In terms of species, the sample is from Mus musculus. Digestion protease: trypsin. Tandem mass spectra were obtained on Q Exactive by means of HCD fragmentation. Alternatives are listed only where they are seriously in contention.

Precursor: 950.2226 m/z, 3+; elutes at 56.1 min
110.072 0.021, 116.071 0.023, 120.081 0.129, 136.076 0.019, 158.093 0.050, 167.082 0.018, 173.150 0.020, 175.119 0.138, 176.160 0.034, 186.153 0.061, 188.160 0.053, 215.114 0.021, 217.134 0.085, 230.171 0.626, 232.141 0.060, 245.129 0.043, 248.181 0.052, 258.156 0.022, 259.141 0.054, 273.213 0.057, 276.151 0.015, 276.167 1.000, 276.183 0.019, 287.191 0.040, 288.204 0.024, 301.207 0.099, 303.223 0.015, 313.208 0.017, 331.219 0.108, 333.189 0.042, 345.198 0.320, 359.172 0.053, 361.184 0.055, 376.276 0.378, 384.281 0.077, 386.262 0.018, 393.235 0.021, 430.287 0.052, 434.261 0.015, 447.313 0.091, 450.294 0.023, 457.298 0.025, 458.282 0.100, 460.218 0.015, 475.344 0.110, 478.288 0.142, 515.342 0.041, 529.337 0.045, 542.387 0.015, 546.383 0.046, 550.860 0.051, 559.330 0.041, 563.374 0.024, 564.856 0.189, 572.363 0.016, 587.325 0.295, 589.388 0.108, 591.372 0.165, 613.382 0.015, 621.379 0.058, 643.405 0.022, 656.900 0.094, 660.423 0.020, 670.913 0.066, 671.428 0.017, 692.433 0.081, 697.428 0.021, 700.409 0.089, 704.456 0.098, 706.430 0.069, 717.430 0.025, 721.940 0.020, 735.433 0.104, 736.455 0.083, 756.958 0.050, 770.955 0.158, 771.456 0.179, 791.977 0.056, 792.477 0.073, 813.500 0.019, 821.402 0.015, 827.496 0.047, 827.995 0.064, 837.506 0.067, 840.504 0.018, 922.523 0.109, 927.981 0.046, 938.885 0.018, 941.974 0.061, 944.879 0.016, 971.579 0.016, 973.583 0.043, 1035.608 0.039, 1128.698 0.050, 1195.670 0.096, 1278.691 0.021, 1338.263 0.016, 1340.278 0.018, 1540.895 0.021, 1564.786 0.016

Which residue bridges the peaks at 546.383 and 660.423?
A difference of 114.040 is observed; it matches asparagine (N), residue mass 114.043.

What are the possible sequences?
[TMT6plex]-DIEIK[TMT6plex]PSVELPFNTFNVK[TMT6plex]A
How sure: 0.99

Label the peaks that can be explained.
imm(F) = 120.081; cleaved tag = 230.171; b1 = 345.198; PFN internal = 359.172; a2 = 430.287; y2 = 447.313; b2 = 458.282; PFNT internal = 460.218; b5++ = 529.337; y3 = 546.383; a3 = 559.330; b3 = 587.325; b7++ = 621.379; y4 = 660.423; b8++ = 670.913; b4 = 700.409; b9++ = 735.433; b10++ = 791.977; b10++ isotope = 792.477; b11++ = 840.504

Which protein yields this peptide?
Titin (Ttn, A2ASS6), residues 27179 to 27197.

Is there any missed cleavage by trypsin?
1, C-terminal to K18.

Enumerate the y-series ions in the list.
y2, y3 and y4.

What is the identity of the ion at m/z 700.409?
The m/z 700.409 peak is b4, meaning the first 4 residues (DIEI), charge 1+.